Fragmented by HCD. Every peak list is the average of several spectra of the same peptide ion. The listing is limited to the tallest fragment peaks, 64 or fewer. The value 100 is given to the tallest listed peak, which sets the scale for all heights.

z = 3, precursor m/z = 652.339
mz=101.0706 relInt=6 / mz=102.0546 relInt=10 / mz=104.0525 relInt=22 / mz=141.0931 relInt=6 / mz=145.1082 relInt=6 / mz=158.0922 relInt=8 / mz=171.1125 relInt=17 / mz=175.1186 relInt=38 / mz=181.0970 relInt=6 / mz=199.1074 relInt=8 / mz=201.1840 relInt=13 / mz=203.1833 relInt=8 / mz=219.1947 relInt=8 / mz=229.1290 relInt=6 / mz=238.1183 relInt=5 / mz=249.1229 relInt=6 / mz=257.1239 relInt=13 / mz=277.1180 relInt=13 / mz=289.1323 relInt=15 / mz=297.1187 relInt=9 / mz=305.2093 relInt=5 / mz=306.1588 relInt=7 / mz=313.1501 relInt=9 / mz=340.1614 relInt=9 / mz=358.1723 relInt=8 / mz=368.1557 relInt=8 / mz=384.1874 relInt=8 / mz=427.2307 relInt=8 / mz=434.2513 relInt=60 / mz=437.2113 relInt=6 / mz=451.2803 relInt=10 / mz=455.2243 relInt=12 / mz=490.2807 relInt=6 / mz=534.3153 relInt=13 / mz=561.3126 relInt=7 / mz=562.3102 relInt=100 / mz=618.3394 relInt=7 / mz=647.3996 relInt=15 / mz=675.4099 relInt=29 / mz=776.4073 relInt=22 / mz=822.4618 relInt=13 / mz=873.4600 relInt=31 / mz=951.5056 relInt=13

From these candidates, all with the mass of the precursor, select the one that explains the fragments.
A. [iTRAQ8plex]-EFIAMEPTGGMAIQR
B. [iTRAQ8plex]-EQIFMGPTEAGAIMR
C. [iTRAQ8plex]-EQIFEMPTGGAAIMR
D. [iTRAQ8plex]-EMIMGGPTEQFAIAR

Answer: C ([iTRAQ8plex]-EQIFEMPTGGAAIMR). In terms of matched b and y ions, the counts are 3 for A, 8 for B, 11 for C and 2 for D.

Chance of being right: 99%
Peak assignments:
* 101.0706 = Q immonium
* 102.0546 = E immonium
* 104.0525 = M immonium
* 158.0922 = y1-NH3
* 171.1125 = int(PT-CO)
* 175.1186 = y1
* 181.0970 = int(PT-H2O)
* 199.1074 = int(PT)
* 249.1229 = int(FE-CO)
* 257.1239 = int(GGAA)
* 277.1180 = int(FE)
* 289.1323 = y2-NH3
* 305.2093 = tag ion
* 306.1588 = y2
* 313.1501 = int(PTGG)
* 384.1874 = int(PTGGA)
* 434.2513 = b1
* 455.2243 = int(PTGGAA)
* 490.2807 = y4
* 534.3153 = a2
* 561.3126 = y5
* 562.3102 = b2
* 618.3394 = y6
* 647.3996 = a3
* 776.4073 = y8
* 822.4618 = b4
* 873.4600 = y9
* 951.5056 = b5